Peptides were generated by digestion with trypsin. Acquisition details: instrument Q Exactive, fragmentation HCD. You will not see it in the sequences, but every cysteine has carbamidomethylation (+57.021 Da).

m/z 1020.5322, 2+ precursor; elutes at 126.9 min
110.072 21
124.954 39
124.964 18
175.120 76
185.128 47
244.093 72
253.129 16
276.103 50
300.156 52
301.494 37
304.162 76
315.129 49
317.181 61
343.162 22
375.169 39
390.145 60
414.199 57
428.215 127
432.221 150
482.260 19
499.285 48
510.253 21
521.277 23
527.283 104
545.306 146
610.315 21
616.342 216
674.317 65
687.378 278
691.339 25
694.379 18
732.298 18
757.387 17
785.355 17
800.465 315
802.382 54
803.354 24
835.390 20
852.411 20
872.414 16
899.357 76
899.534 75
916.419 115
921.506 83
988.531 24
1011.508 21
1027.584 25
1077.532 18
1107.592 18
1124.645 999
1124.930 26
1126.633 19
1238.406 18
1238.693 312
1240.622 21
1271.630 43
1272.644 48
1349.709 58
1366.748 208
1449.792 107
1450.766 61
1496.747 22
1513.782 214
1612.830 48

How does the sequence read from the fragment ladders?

A precursor at m/z 1020.5322 with charge 2+ means a neutral mass of 2039.050 Da.

y series | from C-terminus | start H2O + H+ (19.018):
y1 175.120: +156.102 = R
y2 304.162: +129.042 = E
y3 432.221: +128.059 = Q
y4 545.306: +113.085 = L/I
y5 616.342: +71.036 = A
y6 687.378: +71.036 = A
y7 800.465: +113.087 = L/I
y8 899.534: +99.069 = V
y9 1027.584: +128.050 = Q
y10 1124.645: +97.061 = P
y11 1238.693: +114.048 = N
y12 1366.748: +128.055 = Q
y13 1513.782: +147.034 = M(+15.99)
Last y -> MH+ (whole peptide): 526.28 = an unread stretch

b series (read from the N-terminus; start 1.007, a proton):
b2 185.128: +184.121 = possibly A + L/I (order not shown)
b3 300.156: +115.028 = D
b4 428.215: +128.059 = Q
b5 527.283: +99.068 = V
b6 674.317: +147.034 = M(+15.99)
b7 802.382: +128.065 = Q
b8 916.419: +114.037 = N

From these steps alone: <gap 184.121>DQVM(+15.99)QNPQVLAALQER. L = Leu or Ile.

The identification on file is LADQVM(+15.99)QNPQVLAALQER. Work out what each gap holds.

184.121 Da is LA, whose residues add up to 184.121.
Peptide mass: 2039.047 Da (calculated).

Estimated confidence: 99%
Explained peaks:
175.120	y1
185.128	b2
244.093	int(DQ)
276.103	int(M(+15.99)Q)
300.156	b3
304.162	y2
315.129	int(ADQ)
343.162	int(DQV)
375.169	int(QVM(+15.99))
390.145	int(M(+15.99)QN)
414.199	int(ADQV)
428.215	b4
432.221	y3
499.285	a5
510.253	b5-NH3
527.283	b5
545.306	y4
616.342	y5
674.317	b6
687.378	y6
757.387	y13++
785.355	b7-NH3
800.465	y7
802.382	b7
899.534	y8
916.419	b8
988.531	parent-CH4SO++
1027.584	y9
1077.532	b10-CH4SO
1124.645	y10
1238.693	y11
1349.709	y12-NH3
1366.748	y12
1449.792	y13-CH4SO
1496.747	y13-NH3
1513.782	y13